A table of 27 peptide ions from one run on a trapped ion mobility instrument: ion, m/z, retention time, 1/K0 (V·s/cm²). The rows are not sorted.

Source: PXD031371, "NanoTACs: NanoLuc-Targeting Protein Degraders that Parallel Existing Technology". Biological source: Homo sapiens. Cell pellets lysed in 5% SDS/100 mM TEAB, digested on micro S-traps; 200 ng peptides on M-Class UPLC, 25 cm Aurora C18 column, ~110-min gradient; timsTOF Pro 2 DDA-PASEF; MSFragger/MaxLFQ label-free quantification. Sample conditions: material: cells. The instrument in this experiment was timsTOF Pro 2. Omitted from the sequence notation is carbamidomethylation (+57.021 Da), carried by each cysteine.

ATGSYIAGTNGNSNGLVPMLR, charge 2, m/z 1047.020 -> 1/K0 1.158, RT 86.9 min
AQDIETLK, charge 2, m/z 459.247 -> 1/K0 0.792, RT 39.3 min
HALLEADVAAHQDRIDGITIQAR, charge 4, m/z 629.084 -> 1/K0 0.875, RT 73.3 min
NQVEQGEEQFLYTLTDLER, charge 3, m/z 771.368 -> 1/K0 0.991, RT 107.7 min
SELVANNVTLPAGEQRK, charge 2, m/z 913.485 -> 1/K0 1.111, RT 55.9 min
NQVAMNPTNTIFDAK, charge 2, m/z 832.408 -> 1/K0 1.038, RT 75.2 min
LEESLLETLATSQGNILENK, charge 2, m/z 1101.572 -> 1/K0 1.245, RT 104.1 min
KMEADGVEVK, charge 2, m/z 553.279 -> 1/K0 0.872, RT 34.2 min
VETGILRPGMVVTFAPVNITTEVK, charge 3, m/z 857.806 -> 1/K0 0.978, RT 100.8 min
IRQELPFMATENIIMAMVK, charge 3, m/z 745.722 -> 1/K0 0.904, RT 111.8 min
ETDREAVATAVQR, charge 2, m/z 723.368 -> 1/K0 0.964, RT 38.6 min
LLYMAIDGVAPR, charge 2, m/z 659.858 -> 1/K0 1.004, RT 87.7 min
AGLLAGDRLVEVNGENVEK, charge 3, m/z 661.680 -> 1/K0 0.939, RT 72.9 min
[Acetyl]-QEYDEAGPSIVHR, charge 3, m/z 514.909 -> 1/K0 0.813, RT 52.4 min
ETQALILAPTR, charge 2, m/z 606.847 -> 1/K0 0.900, RT 62.6 min
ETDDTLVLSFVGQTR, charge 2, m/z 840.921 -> 1/K0 1.045, RT 95.9 min
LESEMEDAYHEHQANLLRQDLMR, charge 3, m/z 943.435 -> 1/K0 1.101, RT 75.9 min
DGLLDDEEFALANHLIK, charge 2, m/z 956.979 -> 1/K0 1.194, RT 102.4 min
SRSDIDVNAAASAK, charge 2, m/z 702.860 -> 1/K0 0.982, RT 37.5 min
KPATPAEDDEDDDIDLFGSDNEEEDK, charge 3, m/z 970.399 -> 1/K0 0.979, RT 76.4 min
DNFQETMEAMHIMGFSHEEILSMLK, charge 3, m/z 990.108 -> 1/K0 1.133, RT 109.9 min
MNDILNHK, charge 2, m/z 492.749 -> 1/K0 0.817, RT 34.7 min
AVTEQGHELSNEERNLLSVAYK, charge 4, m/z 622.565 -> 1/K0 0.843, RT 78.5 min
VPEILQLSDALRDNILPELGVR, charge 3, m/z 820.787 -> 1/K0 0.945, RT 112.8 min
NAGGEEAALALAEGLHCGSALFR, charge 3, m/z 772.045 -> 1/K0 1.039, RT 100.3 min
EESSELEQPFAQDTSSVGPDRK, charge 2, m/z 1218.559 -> 1/K0 1.215, RT 65.7 min
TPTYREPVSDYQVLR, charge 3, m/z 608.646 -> 1/K0 0.817, RT 64.3 min